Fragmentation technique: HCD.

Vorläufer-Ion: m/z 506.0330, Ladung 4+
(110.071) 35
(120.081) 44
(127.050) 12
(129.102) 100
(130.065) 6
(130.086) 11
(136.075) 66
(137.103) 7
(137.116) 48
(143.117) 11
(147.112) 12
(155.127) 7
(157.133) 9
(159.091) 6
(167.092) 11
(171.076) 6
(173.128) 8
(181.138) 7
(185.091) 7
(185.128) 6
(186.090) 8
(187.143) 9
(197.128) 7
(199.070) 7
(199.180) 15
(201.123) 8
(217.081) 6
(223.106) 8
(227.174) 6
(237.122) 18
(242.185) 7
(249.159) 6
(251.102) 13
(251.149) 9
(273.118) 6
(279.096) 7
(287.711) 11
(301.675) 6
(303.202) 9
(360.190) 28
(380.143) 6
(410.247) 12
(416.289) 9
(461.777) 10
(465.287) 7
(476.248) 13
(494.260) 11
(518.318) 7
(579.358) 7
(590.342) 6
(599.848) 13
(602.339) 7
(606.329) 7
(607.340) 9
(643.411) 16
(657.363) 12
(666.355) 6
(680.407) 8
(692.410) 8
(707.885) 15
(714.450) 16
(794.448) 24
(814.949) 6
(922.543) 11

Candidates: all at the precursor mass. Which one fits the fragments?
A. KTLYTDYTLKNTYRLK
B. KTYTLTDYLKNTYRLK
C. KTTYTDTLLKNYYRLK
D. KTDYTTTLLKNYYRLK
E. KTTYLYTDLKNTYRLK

Result: B, KTYTLTDYLKNTYRLK.

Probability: 99%
Matched peaks: y1-H2O at 129.102 | immonium Y at 136.075 | y6 at 794.448 | y11²⁺ at 707.885 | b4-H2O at 476.248 | y9²⁺ at 599.848 | y1 at 147.112 | y10²⁺ at 657.363 | b4 at 494.260 | y7 at 922.543 | y1-NH3 at 130.086 | y7²⁺ at 461.777 | b5 at 607.340 | y5 at 680.407 | y8²⁺ at 518.318 | y2-H2O at 242.185 | y4 at 579.358 | int(TDY) at 380.143 | y13²⁺ at 814.949